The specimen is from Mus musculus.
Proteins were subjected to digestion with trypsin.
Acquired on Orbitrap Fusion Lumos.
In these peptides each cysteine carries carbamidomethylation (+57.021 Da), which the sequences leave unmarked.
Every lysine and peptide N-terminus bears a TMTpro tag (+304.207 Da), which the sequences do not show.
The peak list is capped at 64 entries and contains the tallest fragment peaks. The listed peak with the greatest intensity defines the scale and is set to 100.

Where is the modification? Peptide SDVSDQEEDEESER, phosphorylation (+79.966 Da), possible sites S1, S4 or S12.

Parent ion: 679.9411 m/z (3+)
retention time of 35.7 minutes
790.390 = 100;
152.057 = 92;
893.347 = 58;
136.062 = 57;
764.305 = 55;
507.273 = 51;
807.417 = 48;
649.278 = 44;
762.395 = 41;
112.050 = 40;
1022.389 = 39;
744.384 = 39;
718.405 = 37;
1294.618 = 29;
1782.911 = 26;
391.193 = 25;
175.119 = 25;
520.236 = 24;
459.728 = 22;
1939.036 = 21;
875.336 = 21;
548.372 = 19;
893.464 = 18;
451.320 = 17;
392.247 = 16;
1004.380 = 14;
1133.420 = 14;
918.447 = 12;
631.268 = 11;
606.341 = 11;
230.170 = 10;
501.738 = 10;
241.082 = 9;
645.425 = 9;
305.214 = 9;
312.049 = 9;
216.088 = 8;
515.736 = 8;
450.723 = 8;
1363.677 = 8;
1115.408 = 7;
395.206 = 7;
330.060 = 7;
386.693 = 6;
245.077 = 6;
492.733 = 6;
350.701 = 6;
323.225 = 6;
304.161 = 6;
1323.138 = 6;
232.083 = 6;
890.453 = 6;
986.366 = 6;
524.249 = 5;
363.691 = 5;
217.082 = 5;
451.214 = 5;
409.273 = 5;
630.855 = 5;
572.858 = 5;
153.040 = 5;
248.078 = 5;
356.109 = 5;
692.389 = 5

b1 at 392.247, b2 at 507.273 and b3 at 606.341 can be matched with the modification on S4, but not with it on S1. The fragment evidence, y5 at 649.278, y6 at 764.305 and y7 at 893.347, agrees with S4 but not with S12. The modification resides on S4; written in full, SDVS[Phospho]DQEEDEESER.

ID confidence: 0.99
Ions assigned: 175.119 is y1, 217.082 is internal ES, 245.077 is internal ED, 304.161 is y2, 305.214 is intact tag, 391.193 is y3, 392.247 is b1, 507.273 is b2, 520.236 is y4, 606.341 is b3, 631.268 is y5-H2O, 649.278 is y5, 764.305 is y6, 790.390 is b5-H3PO4, 875.336 is y7-H2O, 893.347 is y7, 918.447 is b6-H3PO4, 1004.380 is y8-H2O, 1022.389 is y8, 1133.420 is y9-NH3